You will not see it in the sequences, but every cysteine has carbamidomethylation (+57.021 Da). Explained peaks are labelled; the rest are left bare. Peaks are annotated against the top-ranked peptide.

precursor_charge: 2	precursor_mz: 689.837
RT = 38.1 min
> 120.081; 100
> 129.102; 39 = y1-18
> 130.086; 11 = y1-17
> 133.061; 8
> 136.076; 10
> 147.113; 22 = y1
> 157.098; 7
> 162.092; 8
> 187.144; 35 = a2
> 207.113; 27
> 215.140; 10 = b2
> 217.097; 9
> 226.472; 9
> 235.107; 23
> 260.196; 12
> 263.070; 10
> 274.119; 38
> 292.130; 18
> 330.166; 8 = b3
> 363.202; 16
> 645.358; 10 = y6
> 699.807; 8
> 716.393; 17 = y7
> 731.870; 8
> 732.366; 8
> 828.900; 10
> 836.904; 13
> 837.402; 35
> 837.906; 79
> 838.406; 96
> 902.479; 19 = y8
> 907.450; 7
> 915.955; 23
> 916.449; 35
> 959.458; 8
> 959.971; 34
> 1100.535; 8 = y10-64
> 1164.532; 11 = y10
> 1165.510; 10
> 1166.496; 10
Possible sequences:
1) TLDM[Oxidation]WAANLEAK (confidence 0.99)
Modified residues: oxidation on M4; Molecular formula: C60H95N15O20S; Share of listed intensity explained: 22%; Backbone bonds with an ion: 6 of 11; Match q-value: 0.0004; Stretches of unproven order: T1-L2, A7-A11

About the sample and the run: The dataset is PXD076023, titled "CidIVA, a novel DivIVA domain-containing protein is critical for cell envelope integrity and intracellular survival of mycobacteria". The study examines the function of DivIVA-domain proteins of Mycobacterium smegmatis, here the interaction partners of Msm5083 in lipid biogenesis. Anti-FLAG immunoprecipitates from a strain expressing 3XFLAG-tagged Msm5083 and from a control strain carrying the empty 3XFLAG vector, both grown 12 h, were compared in four biological replicates each. Sample conditions: organism: Mycobacterium smegmatis; material: cell lysate immunoprecipitate; treatment: anti-FLAG pull-down; time: 12 h growth. Proteolysis: trypsin. Which instrument and fragmentation? orbitrap and HCD.